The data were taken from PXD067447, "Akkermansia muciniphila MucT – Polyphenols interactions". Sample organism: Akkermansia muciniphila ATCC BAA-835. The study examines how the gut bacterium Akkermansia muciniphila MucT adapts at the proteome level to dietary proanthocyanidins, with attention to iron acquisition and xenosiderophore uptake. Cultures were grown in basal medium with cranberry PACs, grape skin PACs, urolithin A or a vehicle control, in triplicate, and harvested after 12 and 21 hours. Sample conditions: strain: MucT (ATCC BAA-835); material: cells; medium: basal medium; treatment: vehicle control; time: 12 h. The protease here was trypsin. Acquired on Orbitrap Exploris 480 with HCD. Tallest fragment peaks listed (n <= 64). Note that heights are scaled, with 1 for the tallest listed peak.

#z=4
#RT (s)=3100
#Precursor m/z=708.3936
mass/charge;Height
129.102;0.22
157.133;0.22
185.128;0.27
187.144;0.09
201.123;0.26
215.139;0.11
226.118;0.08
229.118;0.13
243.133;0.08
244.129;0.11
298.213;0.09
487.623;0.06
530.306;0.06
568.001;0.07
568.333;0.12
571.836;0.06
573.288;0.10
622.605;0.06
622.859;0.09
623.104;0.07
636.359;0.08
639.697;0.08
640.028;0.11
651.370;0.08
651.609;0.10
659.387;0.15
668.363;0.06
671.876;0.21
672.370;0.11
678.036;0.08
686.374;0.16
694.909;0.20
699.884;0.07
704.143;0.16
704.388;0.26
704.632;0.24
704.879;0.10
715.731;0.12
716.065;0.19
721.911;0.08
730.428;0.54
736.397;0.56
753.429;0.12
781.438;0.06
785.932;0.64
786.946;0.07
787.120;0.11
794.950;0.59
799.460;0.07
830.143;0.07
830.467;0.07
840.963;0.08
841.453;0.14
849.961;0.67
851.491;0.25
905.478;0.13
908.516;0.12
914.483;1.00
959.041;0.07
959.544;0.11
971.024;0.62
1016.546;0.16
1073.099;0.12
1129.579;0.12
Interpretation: DLDKTILDTNLEAAYEIARQLRLR (firm)
Molecular formula: C123H208N36O40
Theoretical neutral mass: 2829.5349 Da
Intensity explained: 65%
Bonds covered: 13 of 23
Source protein: Ribonuclease G (Amuc_0541, B2UP09)
Position in protein: 327-350
Protein's organism: Akkermansia muciniphila
Observed mass: 2829.545 Da
Order taken from the database: D1-L2, Y15-R24
Annotation: 659.387 = y(10)(2+), 694.909 = y(11)(2+) +A, 730.428 = y(12)(2+) +A, 794.950 = y(13)(2+) +E, 530.306 = y(13)(3+), 851.491 = y(14)(2+) +L, 568.001 = y(14)(3+), 908.516 = y(15)(2+) +N, 959.041 = y(16)(2+) +T, 639.697 = y(16)(3+), 1016.546 = y(17)(2+) +D, 678.036 = y(17)(3+), 1073.099 = y(18)(2+) +L, 715.731 = y(18)(3+), 753.429 = y(19)(3+) +I, 787.120 = y(20)(3+) +T, 622.605 = y(21)(4+) +K, 229.118 = b(2) +DL, 573.288 = b(5) +DKT, 686.374 = b(6) +I, 799.460 = b(7) +L, 914.483 = b(8) +D, 1129.579 = b(10) +TN, 721.911 = y(12)-NH3(2+), 785.932 = y(13)-H2O(2+), 668.363 = b(6)-H2O, 781.438 = b(7)-H2O, 201.123 = a(2), 704.143 = precursor-NH3(4+), 157.133 = int(IA-CO), 185.128 = int(IA), 187.144 = int(TI-CO), 215.139 = int(TI), 243.133 = int(LE), 244.129 = int(DK), 568.333 = y(14)(3+)+i, 622.859 = y(21)(4+)+i, 640.028 = y(16)(3+)+i, 704.388 = precursor-NH3(4+)+i, 716.065 = y(18)(3+)+i, 959.544 = y(16)(2+)+i